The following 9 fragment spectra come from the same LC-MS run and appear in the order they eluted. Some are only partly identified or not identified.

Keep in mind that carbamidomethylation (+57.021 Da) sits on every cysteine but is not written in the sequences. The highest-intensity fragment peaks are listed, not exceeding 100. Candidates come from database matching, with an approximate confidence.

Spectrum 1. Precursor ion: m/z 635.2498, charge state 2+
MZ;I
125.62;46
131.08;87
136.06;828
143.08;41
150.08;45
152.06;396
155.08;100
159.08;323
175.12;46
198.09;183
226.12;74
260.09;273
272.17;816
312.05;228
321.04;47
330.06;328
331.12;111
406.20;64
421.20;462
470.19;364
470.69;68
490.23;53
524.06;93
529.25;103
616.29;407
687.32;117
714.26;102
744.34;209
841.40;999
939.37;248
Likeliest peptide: ASGDPGASGMS[Phospho]PR, 0.98
Mods: phosphorylation on S11; Elemental formula: C46H77N16O22PS; Species: Homo sapiens
Fragment matches: 841.40 y9-98 | 272.17 y2 | 421.20 y9-98^2+ | 616.29 y6-98 | 470.19 y9^2+ | 159.08 b2 | 260.09 internal SGD | 939.37 y9 | 744.34 y8-98 | 198.09 b3-18 | 687.32 y7-98 | 331.12 b4 | 529.25 y5-98 | 714.26 y6 | 155.08 internal PG | 131.08 a2 | 226.12 internal PGA | 175.12 y1

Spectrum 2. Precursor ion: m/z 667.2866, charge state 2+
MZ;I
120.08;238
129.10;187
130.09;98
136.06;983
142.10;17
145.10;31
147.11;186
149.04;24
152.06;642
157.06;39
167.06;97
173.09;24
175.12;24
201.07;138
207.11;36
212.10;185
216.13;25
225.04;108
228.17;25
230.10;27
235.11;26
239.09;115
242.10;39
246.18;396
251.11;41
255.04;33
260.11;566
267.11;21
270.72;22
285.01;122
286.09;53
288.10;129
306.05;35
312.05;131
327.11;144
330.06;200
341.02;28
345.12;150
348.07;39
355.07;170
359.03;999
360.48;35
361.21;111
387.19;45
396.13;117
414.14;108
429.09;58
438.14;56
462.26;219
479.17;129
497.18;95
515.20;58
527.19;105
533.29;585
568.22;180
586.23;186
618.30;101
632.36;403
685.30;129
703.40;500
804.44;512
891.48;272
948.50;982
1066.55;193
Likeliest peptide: SS[Phospho]MGSTAVATDVK, 0.60 or S[Phospho]SMGSTAVATDVK, 0.35
These differ only in where the modification sits.
Species: Homo sapiens
Fragment matches (first sequence): 948.50 y10 | 533.29 y5 | 804.44 y8 | 703.40 y7 | 632.36 y6 | 246.18 y2 | 891.48 y9 | 462.26 y4 | 129.10 y1-18 | 147.11 y1 | 345.12 b4-98 | 288.10 b3-98 | 361.21 y3 | 618.30 precursor-98^2+ | 130.09 y1-17 | 387.19 internal VATD | 157.06 b2-98 | 255.04 b2 | 145.10 internal TA-28 | 228.17 y2-18 | 173.09 internal TA

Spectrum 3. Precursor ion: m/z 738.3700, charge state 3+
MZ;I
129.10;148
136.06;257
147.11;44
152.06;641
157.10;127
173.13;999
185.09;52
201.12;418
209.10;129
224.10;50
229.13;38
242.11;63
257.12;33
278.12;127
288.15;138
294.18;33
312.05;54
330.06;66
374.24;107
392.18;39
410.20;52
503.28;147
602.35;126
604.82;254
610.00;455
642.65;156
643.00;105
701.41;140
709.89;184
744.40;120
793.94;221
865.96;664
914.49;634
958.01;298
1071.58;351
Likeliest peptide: TVSPGSVS[Phospho]PIHGQGQVVENLK, 0.99
Mods: phosphorylation on S8; Elemental formula: C92H154N27O34P; Species: Homo sapiens
Fragment matches: 173.13 a2 | 865.96 y17-98^2+ | 914.49 y18-98^2+ | 201.12 b2 | 1071.58 y10 | 958.01 y19-98^2+ | 604.82 y11^2+ | 793.94 y15-98^2+ | 709.89 y13^2+ | 642.65 y18^3+ | 129.10 y1-18 | 503.28 y4 | 701.41 y6 | 288.15 b3 | 157.10 internal SP-28 | 602.35 y5 | 744.40 y14-98^2+ | 374.24 y3 | 242.11 internal SPG | 185.09 internal SP | 224.10 internal SPG-18 | 147.11 y1

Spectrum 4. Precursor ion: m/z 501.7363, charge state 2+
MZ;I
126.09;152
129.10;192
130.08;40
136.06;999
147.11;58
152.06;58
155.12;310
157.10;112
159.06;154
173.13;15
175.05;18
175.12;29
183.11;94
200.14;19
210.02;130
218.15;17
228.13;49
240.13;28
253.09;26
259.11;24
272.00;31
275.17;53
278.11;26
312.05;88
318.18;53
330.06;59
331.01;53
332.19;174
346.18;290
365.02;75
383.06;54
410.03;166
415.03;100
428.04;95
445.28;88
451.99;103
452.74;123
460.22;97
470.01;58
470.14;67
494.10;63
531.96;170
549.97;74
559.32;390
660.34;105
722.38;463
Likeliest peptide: S[Phospho]LYNLGGAK, 0.99
Mods: phosphorylation on S1; Elemental formula: C41H68N11O16P; Species: Homo sapiens
Fragment matches: 722.38 y7 | 559.32 y6 | 346.18 b3-98 | 129.10 y1-18 | 332.19 y4 | 452.74 precursor-98^2+ | 183.11 b2-98 | 445.28 y5 | 147.11 y1 | 275.17 y3 | 228.13 internal LGG | 130.08 y1-17 | 253.09 a2 | 200.14 y2-18 | 218.15 y2

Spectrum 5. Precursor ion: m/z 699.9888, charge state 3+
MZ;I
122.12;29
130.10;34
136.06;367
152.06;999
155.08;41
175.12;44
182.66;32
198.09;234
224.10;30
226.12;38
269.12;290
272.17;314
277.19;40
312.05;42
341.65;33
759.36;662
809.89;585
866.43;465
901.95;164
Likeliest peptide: ALS[Phospho]KGLQHEPAGVS[Phospho]GSFPR, 0.30 or ALS[Phospho]KGLQHEPAGVSGS[Phospho]FPR, 0.15 or ALSKGLQHEPAGVS[Phospho]GS[Phospho]FPR, 0.10
These differ only in where the modification sits.
Fragment matches (first sequence): 809.89 y15^2+ | 272.17 y2 | 269.12 b5^2+ | 175.12 y1 | 226.12 internal PAG

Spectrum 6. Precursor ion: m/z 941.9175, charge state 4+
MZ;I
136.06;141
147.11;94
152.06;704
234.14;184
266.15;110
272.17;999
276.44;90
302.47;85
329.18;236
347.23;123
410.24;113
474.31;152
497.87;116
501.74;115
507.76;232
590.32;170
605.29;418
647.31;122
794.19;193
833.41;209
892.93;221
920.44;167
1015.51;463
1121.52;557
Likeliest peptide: QSLVPAHPMAPPS[Phospho]PSTTSSNNNSSSSSNSGWDQLSK, 0.20 or QSLVPAHPMAPPSPSTTSSNNNSS[Phospho]SSSNSGWDQLSK, 0.05 or QSLVPAHPMAPPSPSTTSSNNNS[Phospho]SSSSNSGWDQLSK, 0.05 or QSLVPAHPMAPPSPSTTS[Phospho]SNNNSSSSSNSGWDQLSK, 0.05
These differ only in where the modification sits.
Fragment matches (first sequence): 1121.52 y10 | 1015.51 b10-17 | 605.29 internal PAHPMA | 329.18 b3 | 507.76 b10-18^2+ | 833.41 y7 | 234.14 y2 | 590.32 y5 | 920.44 y8 | 347.23 y3 | 410.24 b4-18 | 266.15 internal APP | 147.11 y1

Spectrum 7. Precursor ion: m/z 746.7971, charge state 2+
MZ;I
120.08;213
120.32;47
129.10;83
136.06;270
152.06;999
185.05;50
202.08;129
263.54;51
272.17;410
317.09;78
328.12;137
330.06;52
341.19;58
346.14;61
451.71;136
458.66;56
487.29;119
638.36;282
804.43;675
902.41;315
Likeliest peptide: NSGSFPS[Phospho]PSIS[Phospho]PR, 0.95
Mods: phosphorylation on S7 and phosphorylation on S11; Elemental formula: C57H91N17O26P2; Species: Homo sapiens
Fragment matches: 272.17 y2 | 902.41 y8-98 | 638.36 y6-98 | 120.08 F immonium | 328.12 b4-18 | 451.71 y8-98^2+ | 202.08 b2 | 346.14 b4 | 341.19 y3-98 | 185.05 b2-17

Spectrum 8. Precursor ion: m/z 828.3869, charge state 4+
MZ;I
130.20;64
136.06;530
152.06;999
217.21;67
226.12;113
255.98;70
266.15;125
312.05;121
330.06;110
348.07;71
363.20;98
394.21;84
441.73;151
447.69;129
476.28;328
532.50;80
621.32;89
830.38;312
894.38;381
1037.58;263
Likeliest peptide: AGPPAPAPPAPIPPPAPSQSS[Phospho]PPEQPQSM[Oxidation]EMR, 0.35 or AGPPAPAPPAPIPPPAPSQS[Phospho]SPPEQPQSM[Oxidation]EMR, 0.10 or AGPPAPAPPAPIPPPAPS[Phospho]QSSPPEQPQSM[Oxidation]EMR, 0.05
These differ only in where the modification sits.
Fragment matches (first sequence): 894.38 y7 | 476.28 internal PPAPI | 830.38 y7-64 | 1037.58 b12 | 447.69 y7^2+ | 266.15 internal PPA | 226.12 b3 | 363.20 internal PPAP | 394.21 b5

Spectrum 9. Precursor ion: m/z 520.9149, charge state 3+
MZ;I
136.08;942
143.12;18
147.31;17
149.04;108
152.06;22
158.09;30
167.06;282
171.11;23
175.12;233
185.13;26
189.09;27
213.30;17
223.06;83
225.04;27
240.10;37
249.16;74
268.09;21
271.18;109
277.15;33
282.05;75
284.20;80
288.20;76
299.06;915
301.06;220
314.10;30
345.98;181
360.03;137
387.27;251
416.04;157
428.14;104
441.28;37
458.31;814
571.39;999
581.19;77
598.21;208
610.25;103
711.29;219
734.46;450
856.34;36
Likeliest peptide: TSS[Phospho]EDNLYLAVLR, 0.85 or TS[Phospho]SEDNLYLAVLR, 0.05
These differ only in where the modification sits.
Mods: phosphorylation on S3; Elemental formula: C64H106N17O26P; Species: Homo sapiens
Fragment matches (first sequence): 571.39 y5 | 136.08 Y immonium | 458.31 y4 | 734.46 y6 | 387.27 y3 | 175.12 y1 | 271.18 y2-17 | 284.20 internal LAV | 288.20 y2 | 249.16 internal LY-28 | 441.28 y4-17 | 277.15 internal LY | 158.09 y1-17 | 189.09 b2 | 185.13 internal LA | 171.11 internal AV | 143.12 internal AV-28

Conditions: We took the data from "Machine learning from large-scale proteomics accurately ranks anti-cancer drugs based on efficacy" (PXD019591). Sample source (organism): Homo sapiens. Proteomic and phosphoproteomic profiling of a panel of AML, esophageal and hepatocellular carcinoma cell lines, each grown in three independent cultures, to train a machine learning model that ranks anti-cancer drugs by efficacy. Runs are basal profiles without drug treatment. The sample: material: cancer cell line. The sample was digested using trypsin. Spectra were acquired on Q Exactive Plus.